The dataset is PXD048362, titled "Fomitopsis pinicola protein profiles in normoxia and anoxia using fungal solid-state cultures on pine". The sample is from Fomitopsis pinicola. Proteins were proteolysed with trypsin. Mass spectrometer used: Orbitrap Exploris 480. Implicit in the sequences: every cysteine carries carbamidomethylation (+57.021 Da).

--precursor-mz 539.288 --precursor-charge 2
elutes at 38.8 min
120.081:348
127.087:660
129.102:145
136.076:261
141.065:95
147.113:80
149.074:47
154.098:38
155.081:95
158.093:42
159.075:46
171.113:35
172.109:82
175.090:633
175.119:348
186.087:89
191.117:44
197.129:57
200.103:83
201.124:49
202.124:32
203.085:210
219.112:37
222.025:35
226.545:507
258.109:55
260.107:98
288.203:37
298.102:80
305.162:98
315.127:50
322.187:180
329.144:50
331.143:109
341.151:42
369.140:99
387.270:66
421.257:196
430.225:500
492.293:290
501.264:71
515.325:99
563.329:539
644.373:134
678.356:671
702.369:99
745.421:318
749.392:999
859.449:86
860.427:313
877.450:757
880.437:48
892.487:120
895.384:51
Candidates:
  GGAFTEQVIR (prob. 99%)
Chemical formula: C47H76N14O15
Monoisotopic mass: 1076.5615 Da
Explained intensity: 15%
Bonds covered: 7 of 9
Source protein: Malic enzyme (FOMPIDRAFT_1024892, S8FHH6)
Residues whose order the peaks leave open: G1-A3
Fragment matches:
mz,ion
175.12,y1
288.20,y2
387.27,y3
515.33,y4
644.37,y5
745.42,y6
892.49,y7
186.09,b3
158.09,a3
120.08,immonium F
Further peaks fit a co-eluting peptide: AMQADAAVFR, charge 2, m/z 540.27; its peaks: b2 203.09, y2 322.19, b3 331.14, y3 421.26, y4 492.29, y5 563.33, y6 678.36, y7 749.39, y8 877.45